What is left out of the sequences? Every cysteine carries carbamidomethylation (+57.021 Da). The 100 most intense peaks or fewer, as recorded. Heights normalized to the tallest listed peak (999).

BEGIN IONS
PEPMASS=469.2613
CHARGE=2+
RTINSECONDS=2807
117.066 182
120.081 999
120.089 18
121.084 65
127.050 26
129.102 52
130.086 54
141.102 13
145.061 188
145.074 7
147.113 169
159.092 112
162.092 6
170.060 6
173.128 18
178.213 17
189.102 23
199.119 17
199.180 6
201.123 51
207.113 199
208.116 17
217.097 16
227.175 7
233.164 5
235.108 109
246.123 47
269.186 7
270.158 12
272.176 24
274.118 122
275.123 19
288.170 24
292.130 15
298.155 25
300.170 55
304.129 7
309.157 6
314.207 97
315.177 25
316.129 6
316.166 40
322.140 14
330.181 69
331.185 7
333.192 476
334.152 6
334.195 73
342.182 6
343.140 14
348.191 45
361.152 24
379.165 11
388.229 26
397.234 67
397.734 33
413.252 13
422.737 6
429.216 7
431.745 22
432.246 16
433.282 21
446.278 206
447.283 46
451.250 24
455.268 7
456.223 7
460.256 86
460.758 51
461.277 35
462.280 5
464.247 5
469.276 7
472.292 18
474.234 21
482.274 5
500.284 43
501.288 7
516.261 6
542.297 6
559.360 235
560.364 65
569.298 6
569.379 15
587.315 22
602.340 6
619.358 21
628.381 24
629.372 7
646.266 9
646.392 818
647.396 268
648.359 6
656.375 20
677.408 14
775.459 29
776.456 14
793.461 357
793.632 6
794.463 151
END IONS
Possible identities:
#1 GSFSLLWK, 0.99
Precursor mass error: +1.2 ppm
Explained intensity: 92%
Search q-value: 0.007
Precursor neutral mass: 936.508 Da
Ion assignments:
117.066,a2
120.081,imm F
121.084,imm F 13C
127.050,b2-H2O
129.102,y1-H2O
130.086,y1-NH3
145.061,b2
147.113,y1
159.092,imm W
173.128,int SL-CO
199.180,int LL-CO
201.123,int SL
207.113,int SF-CO
208.116,int SF-CO 13C
217.097,int SF-H2O
227.175,int LL
235.108,int SF
272.176,int LW-CO
274.118,b3-H2O
275.123,b3-H2O 13C
292.130,b3
300.170,int LW
304.129,int SFS-H2O
314.207,int SLL
316.166,y2-NH3
322.140,int SFS
330.181,int FSL-H2O
331.185,int FSL-H2O 13C
333.192,y2
334.195,y2 13C
348.191,int FSL
361.152,b4-H2O
379.165,b4
388.229,y6-H2O++
397.234,y6++
397.734,y6++ 13C
413.252,int LLW
431.745,y7-H2O++
432.246,y7-H2O++ 13C
446.278,y3
447.283,y3 13C
460.256,p-H2O++
460.758,p-H2O++ 13C
461.277,int FSLL
462.280,int FSLL 13C
474.234,b5-H2O
500.284,int SLLW
501.288,int SLLW 13C
559.360,y4
560.364,y4 13C
587.315,b6-H2O
628.381,y5-H2O
629.372,y5-NH3
646.392,y5
647.396,y5 13C
793.461,y6
794.463,y6 13C

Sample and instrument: The sample: run type: standard; material: synthetic tryptic peptide pool. Fragmentation: HCD; instrument: Orbitrap Fusion ETD. Origin: chemical peptide synthesis.